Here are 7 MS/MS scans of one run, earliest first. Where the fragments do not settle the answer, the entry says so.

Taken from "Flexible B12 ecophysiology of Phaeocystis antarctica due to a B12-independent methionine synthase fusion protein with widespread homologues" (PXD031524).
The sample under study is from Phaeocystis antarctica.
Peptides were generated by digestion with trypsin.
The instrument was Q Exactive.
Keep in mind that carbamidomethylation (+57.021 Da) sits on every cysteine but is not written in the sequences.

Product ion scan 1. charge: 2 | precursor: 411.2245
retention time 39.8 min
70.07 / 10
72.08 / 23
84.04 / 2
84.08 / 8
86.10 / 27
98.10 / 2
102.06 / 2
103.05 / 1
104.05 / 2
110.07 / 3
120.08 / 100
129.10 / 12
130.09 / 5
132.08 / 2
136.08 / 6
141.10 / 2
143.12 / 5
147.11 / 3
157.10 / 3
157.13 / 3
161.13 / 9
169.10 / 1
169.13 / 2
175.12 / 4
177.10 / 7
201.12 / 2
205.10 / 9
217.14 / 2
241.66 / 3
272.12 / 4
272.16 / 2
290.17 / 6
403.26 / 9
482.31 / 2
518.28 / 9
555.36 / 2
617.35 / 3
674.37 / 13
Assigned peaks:
  72.08 imm. V
  84.08 imm. K-NH3
  86.10 imm. L/I
  120.08 imm. F
  129.10 y1-H2O
  130.09 y1-NH3
  147.11 y1
  157.10 GV internal
  177.10 a2
  205.10 b2
  272.12 GVD internal
  272.16 y2-H2O
  290.17 y2
  403.26 y3
  518.28 y4
  617.35 y5
  674.37 y6
Ranked matches:
1) FGVDIE[Methyl]K [probable]

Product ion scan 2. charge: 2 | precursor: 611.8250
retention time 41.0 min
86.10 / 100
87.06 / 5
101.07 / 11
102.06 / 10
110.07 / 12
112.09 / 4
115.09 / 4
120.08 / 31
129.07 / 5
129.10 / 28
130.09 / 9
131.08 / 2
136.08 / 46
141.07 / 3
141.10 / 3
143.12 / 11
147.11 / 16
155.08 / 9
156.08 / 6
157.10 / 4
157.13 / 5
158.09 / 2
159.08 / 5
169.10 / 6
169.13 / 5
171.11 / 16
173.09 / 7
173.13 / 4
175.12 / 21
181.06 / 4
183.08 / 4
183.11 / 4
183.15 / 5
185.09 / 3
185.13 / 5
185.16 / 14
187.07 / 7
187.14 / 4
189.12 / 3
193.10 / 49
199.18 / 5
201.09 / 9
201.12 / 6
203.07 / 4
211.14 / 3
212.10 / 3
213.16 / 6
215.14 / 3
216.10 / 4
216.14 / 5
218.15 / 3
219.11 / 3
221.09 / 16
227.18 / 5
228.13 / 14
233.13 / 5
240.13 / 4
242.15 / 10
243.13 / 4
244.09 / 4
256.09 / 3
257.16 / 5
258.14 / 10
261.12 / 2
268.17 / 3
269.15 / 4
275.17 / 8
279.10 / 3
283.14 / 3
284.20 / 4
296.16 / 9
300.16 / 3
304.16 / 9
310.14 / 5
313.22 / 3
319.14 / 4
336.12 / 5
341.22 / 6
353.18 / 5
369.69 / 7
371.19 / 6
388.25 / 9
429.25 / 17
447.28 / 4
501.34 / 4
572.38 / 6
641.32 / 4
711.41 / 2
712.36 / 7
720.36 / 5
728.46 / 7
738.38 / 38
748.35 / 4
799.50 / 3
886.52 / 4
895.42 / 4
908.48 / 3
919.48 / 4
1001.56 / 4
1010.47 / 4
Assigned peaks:
  86.10 imm. L/I
  87.06 imm. N
  102.06 a1
  129.10 y1-H2O
  130.09 y1-NH3
  147.11 y1
  173.09 a2
  183.08 b2-H2O
  201.09 b2
  201.12 y2-NH3
  218.15 y2
  242.15 ALG internal
  268.17 GLP internal
  283.14 PNA internal
  284.20 LGL internal
  296.16 b3-H2O
  310.14 PPD internal
  353.18 b4-H2O
  369.69 y7++
  371.19 b4
  429.25 y4
  641.32 y6
  720.36 y7-H2O
  738.38 y7
  908.48 y9
Ranked matches:
1) EALGLPPDPNAK isolated at M+1 [probable]

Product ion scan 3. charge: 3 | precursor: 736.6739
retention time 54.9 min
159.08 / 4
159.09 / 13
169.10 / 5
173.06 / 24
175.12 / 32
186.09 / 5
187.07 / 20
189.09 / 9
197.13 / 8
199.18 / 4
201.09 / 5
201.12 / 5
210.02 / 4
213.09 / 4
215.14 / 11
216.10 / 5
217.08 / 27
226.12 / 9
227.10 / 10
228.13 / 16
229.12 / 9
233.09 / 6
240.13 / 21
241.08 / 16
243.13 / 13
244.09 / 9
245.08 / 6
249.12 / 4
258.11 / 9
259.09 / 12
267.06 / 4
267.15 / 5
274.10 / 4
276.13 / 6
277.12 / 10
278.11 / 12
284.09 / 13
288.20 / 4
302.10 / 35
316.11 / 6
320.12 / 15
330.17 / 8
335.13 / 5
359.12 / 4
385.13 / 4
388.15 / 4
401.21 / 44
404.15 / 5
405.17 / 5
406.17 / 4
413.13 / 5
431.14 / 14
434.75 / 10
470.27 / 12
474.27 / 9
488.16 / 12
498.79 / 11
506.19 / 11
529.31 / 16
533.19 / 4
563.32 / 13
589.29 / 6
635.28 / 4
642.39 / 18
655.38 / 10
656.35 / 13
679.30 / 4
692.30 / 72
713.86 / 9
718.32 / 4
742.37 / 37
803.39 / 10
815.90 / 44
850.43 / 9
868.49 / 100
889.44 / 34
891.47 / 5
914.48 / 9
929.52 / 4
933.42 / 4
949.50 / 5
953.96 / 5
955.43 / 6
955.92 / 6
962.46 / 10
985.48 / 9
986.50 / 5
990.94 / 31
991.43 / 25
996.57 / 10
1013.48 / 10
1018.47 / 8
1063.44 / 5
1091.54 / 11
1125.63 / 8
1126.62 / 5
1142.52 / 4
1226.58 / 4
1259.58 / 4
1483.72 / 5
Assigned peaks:
  159.09 imm. W
  175.12 y1
  228.13 b2
  288.20 y2
  474.27 y4
  589.29 y5
  803.39 y7
  990.94 y18++
  1018.47 y9
Ranked matches:
1) VQAGPSNQEWASQVDDEGLR with a sodium ion in place of a proton (+21.982 Da) (unlocalised) [uncertain]

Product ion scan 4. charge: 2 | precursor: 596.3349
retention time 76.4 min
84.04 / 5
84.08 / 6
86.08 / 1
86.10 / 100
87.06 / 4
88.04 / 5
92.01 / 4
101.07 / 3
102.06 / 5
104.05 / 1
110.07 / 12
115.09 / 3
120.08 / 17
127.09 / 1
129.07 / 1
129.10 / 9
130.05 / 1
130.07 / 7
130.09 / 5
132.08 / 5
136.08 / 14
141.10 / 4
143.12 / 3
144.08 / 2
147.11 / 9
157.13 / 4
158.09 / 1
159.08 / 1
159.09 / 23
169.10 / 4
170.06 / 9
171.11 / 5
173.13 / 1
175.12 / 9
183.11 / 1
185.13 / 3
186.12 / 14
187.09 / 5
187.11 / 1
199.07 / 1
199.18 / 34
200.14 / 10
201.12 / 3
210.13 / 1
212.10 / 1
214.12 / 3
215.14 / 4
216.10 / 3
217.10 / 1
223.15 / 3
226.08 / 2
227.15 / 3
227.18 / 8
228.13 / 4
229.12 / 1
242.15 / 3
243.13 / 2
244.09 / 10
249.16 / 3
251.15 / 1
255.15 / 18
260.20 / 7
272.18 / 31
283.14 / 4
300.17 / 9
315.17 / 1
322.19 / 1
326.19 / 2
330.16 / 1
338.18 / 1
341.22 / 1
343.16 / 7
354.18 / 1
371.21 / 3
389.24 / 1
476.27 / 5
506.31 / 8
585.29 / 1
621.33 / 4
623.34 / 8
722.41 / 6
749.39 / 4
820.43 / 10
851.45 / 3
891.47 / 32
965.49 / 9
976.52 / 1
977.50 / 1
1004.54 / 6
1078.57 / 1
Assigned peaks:
  84.04 imm. E-H2O
  84.08 imm. K-NH3
  86.10 imm. L/I
  87.06 imm. N
  102.06 imm. E
  120.08 imm. F
  129.10 y1-H2O
  130.09 y1-NH3
  147.11 y1
  199.18 a2
  227.18 b2
  260.20 y2
  330.16 SEL internal
  341.22 b3
  343.16 NEV internal
  389.24 y3
  476.27 y4
  623.34 y5
  722.41 y6
  851.45 y7
  965.49 y8
  1078.57 y9
Ranked matches:
1) LINEVFSELK [secure]

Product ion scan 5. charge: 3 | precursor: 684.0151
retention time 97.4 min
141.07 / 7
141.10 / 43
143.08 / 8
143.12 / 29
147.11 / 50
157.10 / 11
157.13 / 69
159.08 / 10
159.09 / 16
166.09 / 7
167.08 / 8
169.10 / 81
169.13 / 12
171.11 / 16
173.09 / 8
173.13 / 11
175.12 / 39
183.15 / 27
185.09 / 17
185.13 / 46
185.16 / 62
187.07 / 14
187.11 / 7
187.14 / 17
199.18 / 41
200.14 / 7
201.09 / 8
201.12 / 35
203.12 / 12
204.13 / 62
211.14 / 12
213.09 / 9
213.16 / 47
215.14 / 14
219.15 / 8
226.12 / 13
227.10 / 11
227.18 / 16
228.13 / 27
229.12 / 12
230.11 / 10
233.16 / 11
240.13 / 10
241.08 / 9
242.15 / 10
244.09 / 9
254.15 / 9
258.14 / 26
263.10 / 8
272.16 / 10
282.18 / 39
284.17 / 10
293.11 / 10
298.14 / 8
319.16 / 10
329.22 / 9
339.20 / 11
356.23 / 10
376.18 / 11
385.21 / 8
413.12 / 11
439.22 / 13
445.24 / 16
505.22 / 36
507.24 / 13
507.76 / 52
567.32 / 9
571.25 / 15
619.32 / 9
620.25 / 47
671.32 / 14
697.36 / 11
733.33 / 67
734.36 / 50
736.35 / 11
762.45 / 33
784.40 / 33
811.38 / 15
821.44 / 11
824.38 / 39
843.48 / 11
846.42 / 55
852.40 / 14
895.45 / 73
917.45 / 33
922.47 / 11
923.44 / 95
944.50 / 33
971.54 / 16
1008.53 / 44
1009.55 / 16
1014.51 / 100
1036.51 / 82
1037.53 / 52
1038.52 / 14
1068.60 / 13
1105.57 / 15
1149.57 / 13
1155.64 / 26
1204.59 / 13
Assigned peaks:
  147.11 y1
  157.13 a2
  185.13 b2
  187.11 y2-NH3
  204.13 y2
  254.15 b3-H2O
  272.16 b3
  282.18 LPA internal
  319.16 y3
  376.18 y4
  505.22 y5
  507.76 y10++
  620.25 y6
  733.33 y7
  824.38 b9
  846.42 y8
  895.45 a10
  917.45 y9
  923.44 b10
  1014.51 y10
Ranked matches:
1) ALSTEGVGSVLPAILDEGDGK plus a sodium ion in place of a proton (+21.982 Da), site not determined [probable]

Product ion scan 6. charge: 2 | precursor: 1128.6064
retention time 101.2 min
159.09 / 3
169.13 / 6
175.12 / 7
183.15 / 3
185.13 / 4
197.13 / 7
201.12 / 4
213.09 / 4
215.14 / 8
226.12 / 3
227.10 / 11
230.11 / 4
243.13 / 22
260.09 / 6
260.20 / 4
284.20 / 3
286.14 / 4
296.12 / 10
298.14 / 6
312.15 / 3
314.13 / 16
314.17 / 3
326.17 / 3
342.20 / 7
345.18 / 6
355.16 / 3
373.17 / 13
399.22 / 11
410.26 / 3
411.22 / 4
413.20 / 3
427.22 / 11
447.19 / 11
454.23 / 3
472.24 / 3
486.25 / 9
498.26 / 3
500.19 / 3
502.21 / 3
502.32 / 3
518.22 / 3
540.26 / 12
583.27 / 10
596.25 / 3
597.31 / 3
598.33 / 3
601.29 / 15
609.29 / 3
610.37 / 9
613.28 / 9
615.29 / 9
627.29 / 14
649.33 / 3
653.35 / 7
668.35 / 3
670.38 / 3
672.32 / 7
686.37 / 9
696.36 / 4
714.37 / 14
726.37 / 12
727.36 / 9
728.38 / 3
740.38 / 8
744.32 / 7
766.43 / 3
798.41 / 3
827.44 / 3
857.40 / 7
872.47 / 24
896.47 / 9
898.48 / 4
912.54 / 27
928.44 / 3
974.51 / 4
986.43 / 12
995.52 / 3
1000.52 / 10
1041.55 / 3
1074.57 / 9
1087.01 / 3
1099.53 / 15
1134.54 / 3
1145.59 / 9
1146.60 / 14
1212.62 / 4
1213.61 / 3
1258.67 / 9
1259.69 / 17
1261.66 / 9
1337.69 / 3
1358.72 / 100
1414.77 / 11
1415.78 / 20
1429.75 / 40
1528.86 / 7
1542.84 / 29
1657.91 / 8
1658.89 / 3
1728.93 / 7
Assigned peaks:
  169.13 a2
  197.13 b2
  260.20 y2
  312.15 b3
  413.20 b4
  597.31 b6
  670.38 y12-H2O++
  726.37 b7
  872.47 y7
  896.47 b9
  1074.57 y9
  1145.59 y10
  1146.60 y10 M+1
  1258.67 y11
  1414.77 y13
  1415.78 y13 M+1
Ranked matches:
1) VPDTLAELGVLATTPQCNIIK isolated at M+3 [probable]

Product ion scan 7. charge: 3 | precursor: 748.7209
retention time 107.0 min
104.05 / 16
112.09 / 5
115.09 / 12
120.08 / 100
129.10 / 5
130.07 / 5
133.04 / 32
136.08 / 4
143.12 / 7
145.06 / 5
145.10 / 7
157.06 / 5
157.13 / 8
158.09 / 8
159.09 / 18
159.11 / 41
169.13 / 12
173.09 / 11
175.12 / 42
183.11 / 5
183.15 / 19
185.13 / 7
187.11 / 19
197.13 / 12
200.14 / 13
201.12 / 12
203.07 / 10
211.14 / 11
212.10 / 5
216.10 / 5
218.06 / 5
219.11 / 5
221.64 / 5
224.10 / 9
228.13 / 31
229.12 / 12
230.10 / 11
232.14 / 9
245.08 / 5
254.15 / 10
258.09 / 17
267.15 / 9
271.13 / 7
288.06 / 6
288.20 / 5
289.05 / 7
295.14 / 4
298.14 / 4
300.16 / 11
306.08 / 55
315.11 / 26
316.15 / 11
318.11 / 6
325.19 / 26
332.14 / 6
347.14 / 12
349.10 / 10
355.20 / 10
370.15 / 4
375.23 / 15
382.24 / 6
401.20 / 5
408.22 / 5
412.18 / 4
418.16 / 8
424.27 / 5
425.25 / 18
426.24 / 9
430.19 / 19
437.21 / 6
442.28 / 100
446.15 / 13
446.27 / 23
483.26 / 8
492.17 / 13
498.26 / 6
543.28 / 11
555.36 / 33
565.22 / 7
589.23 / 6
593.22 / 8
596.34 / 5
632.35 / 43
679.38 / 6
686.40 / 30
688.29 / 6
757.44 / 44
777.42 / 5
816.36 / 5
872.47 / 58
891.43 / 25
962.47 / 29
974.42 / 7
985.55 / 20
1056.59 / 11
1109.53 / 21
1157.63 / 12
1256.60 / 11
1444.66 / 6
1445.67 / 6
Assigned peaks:
  104.05 imm. M
  112.09 imm. R-NH3
  133.04 imm. C(cam)
  158.09 y1-NH3
  159.11 a2
  175.12 y1
  187.11 b2
  221.64 y4++
  232.14 y2
  300.16 AID internal
  318.11 DAM internal
  347.14 b3
  401.20 TAID internal
  424.27 y4-H2O
  425.25 y4-NH3
  442.28 y4
  555.36 y5
  589.23 b5
  686.40 y6
  688.29 b6
  757.44 y7
  816.36 b7
  872.47 y8
  974.42 b9
  985.55 y9
  1056.59 y10
  1157.63 y11
Ranked matches:
1) SVCEP[Oxidation]VQTGITAIDAMIPIGR [uncertain]